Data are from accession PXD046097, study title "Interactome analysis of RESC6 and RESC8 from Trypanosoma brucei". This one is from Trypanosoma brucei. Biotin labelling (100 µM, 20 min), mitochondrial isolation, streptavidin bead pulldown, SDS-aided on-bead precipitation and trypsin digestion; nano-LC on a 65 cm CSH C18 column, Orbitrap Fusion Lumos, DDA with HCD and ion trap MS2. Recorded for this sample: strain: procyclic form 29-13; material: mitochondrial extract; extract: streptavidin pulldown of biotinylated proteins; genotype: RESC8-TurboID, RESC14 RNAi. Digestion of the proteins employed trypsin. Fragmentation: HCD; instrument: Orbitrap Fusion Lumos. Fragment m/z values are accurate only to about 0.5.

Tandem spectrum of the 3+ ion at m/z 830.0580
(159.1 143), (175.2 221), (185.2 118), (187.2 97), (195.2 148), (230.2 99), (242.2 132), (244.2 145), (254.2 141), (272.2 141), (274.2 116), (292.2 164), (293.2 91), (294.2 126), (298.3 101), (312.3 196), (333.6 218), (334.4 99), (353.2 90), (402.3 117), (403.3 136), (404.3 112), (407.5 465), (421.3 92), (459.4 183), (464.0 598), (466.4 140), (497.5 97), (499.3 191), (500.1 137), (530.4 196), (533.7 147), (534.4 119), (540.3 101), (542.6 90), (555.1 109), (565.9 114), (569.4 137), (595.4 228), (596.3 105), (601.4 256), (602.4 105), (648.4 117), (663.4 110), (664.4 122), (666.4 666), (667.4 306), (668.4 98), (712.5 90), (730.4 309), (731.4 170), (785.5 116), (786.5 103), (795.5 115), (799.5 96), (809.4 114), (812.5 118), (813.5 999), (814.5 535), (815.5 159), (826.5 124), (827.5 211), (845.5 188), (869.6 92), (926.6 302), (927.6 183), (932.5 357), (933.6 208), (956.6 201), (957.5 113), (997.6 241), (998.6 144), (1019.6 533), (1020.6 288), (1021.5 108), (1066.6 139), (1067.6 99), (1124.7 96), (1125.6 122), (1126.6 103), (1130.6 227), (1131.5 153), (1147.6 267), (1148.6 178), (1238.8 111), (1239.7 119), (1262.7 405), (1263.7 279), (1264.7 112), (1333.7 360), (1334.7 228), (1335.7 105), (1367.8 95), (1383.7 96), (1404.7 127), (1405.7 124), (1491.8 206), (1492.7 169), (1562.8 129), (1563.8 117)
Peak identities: y1 +R (175.2), y2 +H (312.3), y3 +F (459.4), y3++ (230.2), y4 +A (530.4), y5 +A (601.4), y6 +E (730.4), y7 +D (845.5), y8 +S (932.5), y9 +S (1019.6), y10 +Q (1147.6), y11 +D (1262.7), y12 +A (1333.7), y13 +A (1404.7), y14 +S (1491.8), y15 +A (1562.8), b2 +HG (195.2), b4 +SA (353.2), b5 +L (466.4), b6 +E (595.4), b6++ (298.3), b7 +A (666.4), b8 +F (813.5), b8++ (407.5), b9 +L (926.6), b9++ (464.0), b10 +A (997.6), b10++ (499.3), y2-H2O (294.2), y6-H2O (712.5), y7-H2O (827.5), y10-NH3 (1130.6), b7-H2O (648.4), b8-H2O (795.5), b11-H2O (1066.6), b12-H2O++ (569.4), a3 (254.2), a8 (785.5), b6 isotope (596.3), y5 isotope (602.4), y6 isotope (731.4), b8 isotope (814.5), b9 isotope (927.6), y8 isotope (933.6), b10 isotope (998.6), y9 isotope (1020.6), b11-H2O isotope (1067.6), y10-NH3 isotope (1131.5), y10 isotope (1148.6), y11 isotope (1263.7), y12 isotope (1334.7), y13 isotope (1405.7), y14 isotope (1492.7), y15 isotope (1563.8)
Possible peptides:
  HGSALEAFLASAADQSSDEAAFHR (0.99)
Modified residues: none; Theoretical neutral mass: 2487.1415 Da; Mass error: +4.3 ppm; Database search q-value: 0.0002; From protein: Phosphodiesterase (Tb09.160.3590, Q38F46); Location: 788-811; Protein's organism: Trypanosoma brucei; Precursor neutral mass: 2487.152 Da; Order not fixed by the main ion series: H1-G2, S3-A4